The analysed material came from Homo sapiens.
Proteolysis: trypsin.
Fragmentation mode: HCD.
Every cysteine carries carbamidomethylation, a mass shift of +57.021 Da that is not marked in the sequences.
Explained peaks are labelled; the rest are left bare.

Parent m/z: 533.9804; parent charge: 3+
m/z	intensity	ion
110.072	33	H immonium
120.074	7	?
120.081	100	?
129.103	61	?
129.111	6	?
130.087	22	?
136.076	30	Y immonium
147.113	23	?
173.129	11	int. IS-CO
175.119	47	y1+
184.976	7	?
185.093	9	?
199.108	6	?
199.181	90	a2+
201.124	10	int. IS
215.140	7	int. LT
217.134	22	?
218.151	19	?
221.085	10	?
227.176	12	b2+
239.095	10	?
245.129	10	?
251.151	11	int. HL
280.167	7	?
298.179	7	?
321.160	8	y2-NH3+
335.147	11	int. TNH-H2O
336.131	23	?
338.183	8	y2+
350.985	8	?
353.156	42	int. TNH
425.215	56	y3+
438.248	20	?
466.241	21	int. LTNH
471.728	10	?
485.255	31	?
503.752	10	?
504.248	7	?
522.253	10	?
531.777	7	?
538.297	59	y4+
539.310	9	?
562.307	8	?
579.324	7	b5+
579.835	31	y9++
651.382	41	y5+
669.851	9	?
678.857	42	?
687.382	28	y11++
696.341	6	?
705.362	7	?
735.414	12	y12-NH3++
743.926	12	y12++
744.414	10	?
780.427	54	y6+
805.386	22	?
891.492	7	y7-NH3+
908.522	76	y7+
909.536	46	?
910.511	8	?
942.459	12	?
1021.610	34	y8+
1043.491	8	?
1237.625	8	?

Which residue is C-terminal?
Arginine [R].

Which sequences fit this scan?
LLTNHLKEIISYR (high, 99%)

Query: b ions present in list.
b2 and b5.

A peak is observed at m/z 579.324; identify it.
m/z 579.324 is identified as b5+, representing the first 5 residues (LLTNH), charge 1+.

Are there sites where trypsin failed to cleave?
Yes; the enzyme missed 1, after K7.